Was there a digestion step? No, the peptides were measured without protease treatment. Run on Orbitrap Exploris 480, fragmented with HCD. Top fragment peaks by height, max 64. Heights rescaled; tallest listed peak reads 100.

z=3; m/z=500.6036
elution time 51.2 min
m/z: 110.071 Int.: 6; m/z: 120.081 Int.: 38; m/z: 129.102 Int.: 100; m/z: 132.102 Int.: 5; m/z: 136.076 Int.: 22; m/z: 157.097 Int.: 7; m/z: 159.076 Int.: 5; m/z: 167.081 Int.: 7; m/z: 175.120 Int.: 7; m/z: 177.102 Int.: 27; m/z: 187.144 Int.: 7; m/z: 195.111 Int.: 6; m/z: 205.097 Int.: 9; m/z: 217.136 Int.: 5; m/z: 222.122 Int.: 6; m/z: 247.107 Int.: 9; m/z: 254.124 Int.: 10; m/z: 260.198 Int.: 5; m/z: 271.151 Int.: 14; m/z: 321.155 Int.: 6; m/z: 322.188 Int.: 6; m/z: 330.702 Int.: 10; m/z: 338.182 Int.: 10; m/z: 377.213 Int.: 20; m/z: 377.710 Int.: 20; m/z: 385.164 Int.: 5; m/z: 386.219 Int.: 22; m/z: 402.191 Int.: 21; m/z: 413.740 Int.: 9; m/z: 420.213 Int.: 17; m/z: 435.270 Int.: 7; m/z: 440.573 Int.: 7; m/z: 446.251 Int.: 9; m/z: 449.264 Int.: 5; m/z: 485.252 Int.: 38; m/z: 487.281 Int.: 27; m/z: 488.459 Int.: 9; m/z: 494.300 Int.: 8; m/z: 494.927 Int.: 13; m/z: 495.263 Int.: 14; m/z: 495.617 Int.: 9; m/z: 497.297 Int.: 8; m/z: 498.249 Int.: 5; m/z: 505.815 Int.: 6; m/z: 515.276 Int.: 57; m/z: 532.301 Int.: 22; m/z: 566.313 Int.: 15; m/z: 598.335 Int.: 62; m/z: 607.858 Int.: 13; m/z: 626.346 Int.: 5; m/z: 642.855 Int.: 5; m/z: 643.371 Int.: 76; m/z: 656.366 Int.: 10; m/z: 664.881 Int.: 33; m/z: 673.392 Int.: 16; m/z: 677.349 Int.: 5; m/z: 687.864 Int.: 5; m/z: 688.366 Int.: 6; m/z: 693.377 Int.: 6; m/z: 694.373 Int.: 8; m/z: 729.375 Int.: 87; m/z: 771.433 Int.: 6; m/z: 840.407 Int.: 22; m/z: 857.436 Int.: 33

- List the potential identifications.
  NRMLKQMLFRY (confidence 0.99)

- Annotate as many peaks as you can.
  immonium F	120.081
immonium Y	136.076
b2-NH3	254.124
b2	271.151
y2-NH3	321.155
b5²⁺	322.188
y2	338.182
b6-H2O²⁺	377.213
b6-NH3²⁺	377.710
b3-NH3	385.164
b6²⁺	386.219
b3	402.191
y3	485.252
a4	487.281
p-NH3³⁺	494.927
p-NH3³⁺ 13C	495.263
b4-NH3	498.249
b4	515.276
y4	598.335
b5-NH3	626.346
b5	643.371
y10²⁺	693.377
y5	729.375
b6	771.433
y6-NH3	840.407
y6	857.436

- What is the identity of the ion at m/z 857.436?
  The m/z 857.436 peak is y6, meaning the last 6 residues (QMLFRY), charge 1+.